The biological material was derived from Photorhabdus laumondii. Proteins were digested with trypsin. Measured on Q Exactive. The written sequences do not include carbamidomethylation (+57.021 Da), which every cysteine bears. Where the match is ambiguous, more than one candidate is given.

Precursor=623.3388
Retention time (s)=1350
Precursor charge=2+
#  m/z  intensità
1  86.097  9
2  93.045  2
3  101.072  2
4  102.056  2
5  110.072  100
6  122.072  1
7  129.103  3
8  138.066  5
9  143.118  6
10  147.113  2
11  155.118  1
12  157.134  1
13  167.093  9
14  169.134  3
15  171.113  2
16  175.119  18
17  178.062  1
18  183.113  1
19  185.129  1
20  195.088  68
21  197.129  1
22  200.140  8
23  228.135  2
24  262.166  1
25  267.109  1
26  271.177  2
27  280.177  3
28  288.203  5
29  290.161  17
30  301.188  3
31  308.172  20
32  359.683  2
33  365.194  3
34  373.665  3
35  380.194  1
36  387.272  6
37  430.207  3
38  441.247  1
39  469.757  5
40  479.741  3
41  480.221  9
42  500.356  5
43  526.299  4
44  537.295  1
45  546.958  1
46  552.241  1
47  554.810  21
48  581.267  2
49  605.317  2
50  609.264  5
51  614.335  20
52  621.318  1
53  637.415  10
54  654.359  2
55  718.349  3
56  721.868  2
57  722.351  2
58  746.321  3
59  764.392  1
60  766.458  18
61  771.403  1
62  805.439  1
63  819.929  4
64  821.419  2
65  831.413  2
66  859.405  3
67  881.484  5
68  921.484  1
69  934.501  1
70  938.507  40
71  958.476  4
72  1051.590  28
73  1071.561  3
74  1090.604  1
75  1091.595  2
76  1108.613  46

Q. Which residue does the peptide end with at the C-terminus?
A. Arginine, R.

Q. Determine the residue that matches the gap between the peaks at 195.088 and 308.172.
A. Gap of 113.084 observed, consistent with residue mass 113.084 for leucine or isoleucine (L/I).

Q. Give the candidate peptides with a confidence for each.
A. HGIGDEHIVLR (prob. 0.99)

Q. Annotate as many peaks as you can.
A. 86.097 -> imm L/I, 102.056 -> imm E, 110.072 -> imm H, 143.118 -> int(GI-CO), 167.093 -> a_2, 171.113 -> int(GI), 175.119 -> y_1, 195.088 -> b_2, 228.135 -> int(GIG), 267.109 -> int(EH), 271.177 -> y_2-NH3, 280.177 -> a_3, 288.203 -> y_2, 290.161 -> b_3-H2O, 308.172 -> b_3, 365.194 -> b_4, 373.665 -> b_7^2, 380.194 -> int(EHI), 387.272 -> y_3, 430.207 -> b_8^2, 441.247 -> y_7^2, 469.757 -> y_8^2, 479.741 -> b_9^2, 480.221 -> b_5, 500.356 -> y_4, 526.299 -> y_9^2, 554.810 -> y_10^2, 581.267 -> a_6, 609.264 -> b_6, 614.335 -> precursor-H2O^2, 637.415 -> y_5, 746.321 -> b_7, 766.458 -> y_6, 831.413 -> a_8, 859.405 -> b_8, 881.484 -> y_7, 921.484 -> y_8-NH3, 938.507 -> y_8, 958.476 -> b_9, 1051.590 -> y_9, 1071.561 -> b_10, 1090.604 -> y_10-H2O, 1091.595 -> y_10-NH3, 1108.613 -> y_10

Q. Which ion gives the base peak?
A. The peak at m/z 110.072 is the ion imm H, which here means the immonium ion of histidine.